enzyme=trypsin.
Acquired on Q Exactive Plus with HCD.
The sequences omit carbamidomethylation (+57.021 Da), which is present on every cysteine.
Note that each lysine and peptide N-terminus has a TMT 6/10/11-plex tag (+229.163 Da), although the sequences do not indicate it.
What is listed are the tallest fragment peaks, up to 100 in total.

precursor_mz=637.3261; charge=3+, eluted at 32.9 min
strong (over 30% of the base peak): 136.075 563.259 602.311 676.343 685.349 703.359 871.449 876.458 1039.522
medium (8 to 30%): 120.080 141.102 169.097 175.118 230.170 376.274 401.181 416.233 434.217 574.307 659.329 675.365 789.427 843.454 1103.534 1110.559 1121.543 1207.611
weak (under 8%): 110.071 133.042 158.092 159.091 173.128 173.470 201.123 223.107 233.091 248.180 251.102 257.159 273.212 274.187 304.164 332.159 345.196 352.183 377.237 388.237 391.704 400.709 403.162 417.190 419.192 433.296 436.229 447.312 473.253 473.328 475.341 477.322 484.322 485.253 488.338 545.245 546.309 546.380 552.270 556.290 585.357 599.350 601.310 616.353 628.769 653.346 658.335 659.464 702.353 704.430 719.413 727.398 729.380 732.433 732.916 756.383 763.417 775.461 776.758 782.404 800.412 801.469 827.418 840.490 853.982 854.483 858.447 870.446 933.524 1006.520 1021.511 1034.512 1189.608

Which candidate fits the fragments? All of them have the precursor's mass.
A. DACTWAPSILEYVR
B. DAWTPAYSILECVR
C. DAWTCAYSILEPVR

DAWTPAYSILECVR, option B.

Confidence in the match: almost certain
Ion assignments:
y1 175.12
y2 274.19
y3 434.22
y4 563.26
y5 676.34
y6 789.43
y7 876.46
y8 1039.52
y9 1110.56
y10 1207.61
b1 345.20
b2 416.23
b3 602.31
b4 703.36
b5 800.41
b6 871.45
b7 1034.51
b8 1121.54
y1-NH3 158.09
y2-NH3 257.16
y3-NH3 417.19
y4-H2O 545.25
y5-H2O 658.34
y7-H2O 858.45
y8-H2O 1021.51
y10-H2O 1189.61
b4-H2O 685.35
b5-H2O 782.40
b8-H2O 1103.53
a2 388.24
a4 675.37
a6 843.45
a7 1006.52
int(PA-CO) 141.10
int(PA) 169.10
int(SI-CO) 173.13
int(SI) 201.12
int(YS-CO) 223.11
int(YS-H2O) 233.09
int(YS) 251.10
int(PAY) 332.16
int(LEC) 403.16
int(PAYS) 419.19
imm. C(cam) 133.04
imm. Y 136.08
imm. W 159.09
cleaved tag 230.17